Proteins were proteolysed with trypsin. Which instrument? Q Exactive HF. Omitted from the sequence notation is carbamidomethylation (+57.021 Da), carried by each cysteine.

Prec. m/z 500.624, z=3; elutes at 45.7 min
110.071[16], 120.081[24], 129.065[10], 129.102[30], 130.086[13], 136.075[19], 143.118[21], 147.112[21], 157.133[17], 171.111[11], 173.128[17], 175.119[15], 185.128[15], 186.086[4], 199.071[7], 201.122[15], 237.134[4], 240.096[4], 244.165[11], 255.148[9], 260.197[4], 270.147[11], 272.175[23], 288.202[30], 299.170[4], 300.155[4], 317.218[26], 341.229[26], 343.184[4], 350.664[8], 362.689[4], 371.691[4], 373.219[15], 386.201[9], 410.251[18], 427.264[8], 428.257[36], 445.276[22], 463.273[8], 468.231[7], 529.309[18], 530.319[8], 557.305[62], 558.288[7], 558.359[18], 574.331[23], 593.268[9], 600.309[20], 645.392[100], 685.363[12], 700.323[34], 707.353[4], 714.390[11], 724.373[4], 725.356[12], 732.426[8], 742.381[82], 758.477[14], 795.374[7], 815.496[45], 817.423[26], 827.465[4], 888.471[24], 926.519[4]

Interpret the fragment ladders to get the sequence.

The neutral mass of the precursor (m/z 500.624, 3+) is 1498.850 Da.

y series read C-terminus first; origin at water plus a proton (19.018):
y1 147.112: +128.094 = K
y2 260.197: +113.085 = L/I
y3 317.218: +57.021 = G
y4 445.276: +128.058 = Q
y5 558.359: +113.083 = L/I
y6 645.392: +87.033 = S
y7 758.477: +113.085 = L/I
y8 815.496: +57.019 = G
Remaining mass between the last y ion and MH+: 684.36 = a gap of unknown composition

The b series goes from the N-terminus, and its starting value is a proton (1.007):
b(n) 341.229: +340.222 = a gap of unknown composition
b(n) 428.257: +87.028 = S
b(n) 557.305: +129.048 = E
b(n) 685.363: +128.058 = Q
b(n) 742.381: +57.018 = G

Sequence with mass gaps: <gap 340.222>SEQGLSLQGLK. L stands for leucine or isoleucine, which have the same mass.

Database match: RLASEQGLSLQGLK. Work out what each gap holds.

Gap 340.222 -> RLA (340.222)
Whole peptide: calculated 1498.847 Da, measured 1498.850.

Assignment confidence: very high
Assignments: 129.10 y1-H2O, 130.09 y1-NH3, 143.12 internal GL-CO, 147.11 y1, 157.13 internal LA-CO, 171.11 internal GL, 173.13 internal LS-CO, 185.13 internal LA, 186.09 internal QG, 201.12 internal LS, 260.20 y2, 270.15 b5-H2O(2+), 299.17 internal QGL, 317.22 y3, 341.23 b3, 343.18 b6(2+), 362.69 b7-H2O(2+), 371.69 b7(2+), 386.20 internal QGLS, 410.25 b4-H2O, 427.26 y4-H2O, 428.26 b4, 445.28 y4, 463.27 y9-H2O(2+), 529.31 a5, 557.31 b5, 558.36 y5, 645.39 y6, 685.36 b6, 714.39 a7, 724.37 b7-H2O, 725.36 b7-NH3, 742.38 b7, 758.48 y7, 815.50 y8, 926.52 y9-NH3